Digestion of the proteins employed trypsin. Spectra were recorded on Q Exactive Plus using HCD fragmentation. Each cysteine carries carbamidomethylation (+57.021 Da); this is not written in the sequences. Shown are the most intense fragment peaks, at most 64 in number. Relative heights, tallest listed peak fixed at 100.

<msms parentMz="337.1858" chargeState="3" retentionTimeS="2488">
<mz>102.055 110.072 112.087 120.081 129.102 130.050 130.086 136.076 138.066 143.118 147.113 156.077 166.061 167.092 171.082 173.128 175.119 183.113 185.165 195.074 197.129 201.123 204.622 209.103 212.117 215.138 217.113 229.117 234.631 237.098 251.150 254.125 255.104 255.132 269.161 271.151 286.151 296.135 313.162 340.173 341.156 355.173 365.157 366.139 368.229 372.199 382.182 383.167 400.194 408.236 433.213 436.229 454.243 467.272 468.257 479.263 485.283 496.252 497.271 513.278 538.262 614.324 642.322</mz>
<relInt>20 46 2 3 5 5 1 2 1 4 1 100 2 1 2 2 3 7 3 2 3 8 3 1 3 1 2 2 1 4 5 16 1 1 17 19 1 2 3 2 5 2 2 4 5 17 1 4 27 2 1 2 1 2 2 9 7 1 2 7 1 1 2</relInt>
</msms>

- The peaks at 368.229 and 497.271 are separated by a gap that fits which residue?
  The gap amounts to 129.042; the matching residue is glutamate (E) at residue mass 129.043.

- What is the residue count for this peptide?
  The peptide has 8 residues.

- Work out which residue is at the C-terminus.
  Histidine, symbol H.

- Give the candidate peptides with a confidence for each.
  NRELEVIH
Estimated probability: 99%
Alternatives: none

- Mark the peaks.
  Imm-E	102.055
Imm-H	110.072
Imm-R-NH3	112.087
y1-H2O	138.066
y1	156.077
EV-CO internal	201.123
EV internal	229.117
y2-H2O	251.150
b2-NH3	254.125
y2	269.161
b2	271.151
RE internal	286.151
y3	368.229
a3	372.199
b3-H2O	382.182
b3-NH3	383.167
b3	400.194
y4-H2O	479.263
a4	485.283
b4-NH3	496.252
y4	497.271
b4	513.278
a5	614.324
b5	642.322

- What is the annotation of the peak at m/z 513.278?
  m/z 513.278 is labelled b4, which refers to the first 4 residues (NREL), charge 1+.

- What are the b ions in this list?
  b2, b3, b4 and b5.